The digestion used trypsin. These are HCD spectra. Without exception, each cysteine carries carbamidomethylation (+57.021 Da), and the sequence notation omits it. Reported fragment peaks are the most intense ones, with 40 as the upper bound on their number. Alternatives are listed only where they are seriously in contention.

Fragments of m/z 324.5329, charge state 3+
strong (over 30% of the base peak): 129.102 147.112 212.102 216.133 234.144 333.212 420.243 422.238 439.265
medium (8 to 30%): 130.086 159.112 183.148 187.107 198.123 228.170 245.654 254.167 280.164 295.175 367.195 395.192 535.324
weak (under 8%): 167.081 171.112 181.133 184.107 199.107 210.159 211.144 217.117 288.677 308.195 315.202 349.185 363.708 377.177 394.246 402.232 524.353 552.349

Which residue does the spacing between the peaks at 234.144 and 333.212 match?
Delta = 99.068; match: valine (V) (residue mass 99.068).

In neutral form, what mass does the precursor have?
Neutral mass = 3 × (m/z − 1.00728) = 970.577 Da.

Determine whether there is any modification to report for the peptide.
The answer is no.

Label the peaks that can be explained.
- y(1) +K, 147.112
- y(2) +S, 234.144
- y(3) +V, 333.212
- y(4) +S, 420.243
- b(2) +KV, 228.170
- b(4) +PN, 439.265
- b(5) +L, 552.349
- y(1)-H2O, 129.102
- y(1)-NH3, 130.086
- y(2)-H2O, 216.133
- y(2)-NH3, 217.117
- y(3)-H2O, 315.202
- y(4)-H2O, 402.232
- y(7)-H2O(2+), 363.708
- b(2)-H2O, 210.159
- b(2)-NH3, 211.144
- b(3)-NH3, 308.195
- b(4)-NH3, 422.238
- b(5)-NH3, 535.324
- a(5), 524.353
- SV-CO internal, 159.112
- PN-CO internal, 184.107
- SV internal, 187.107
- PN internal, 212.102

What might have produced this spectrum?
KVPNLSVSK, 99%

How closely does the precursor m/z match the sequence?
We calculate m/z 324.5343, so the error is -4.4 ppm.

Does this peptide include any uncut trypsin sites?
1 missed: after K1.

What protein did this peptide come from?
Histone H1t (H1-6, P22492), residues 38 to 46.

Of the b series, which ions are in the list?
b2, b4 and b5.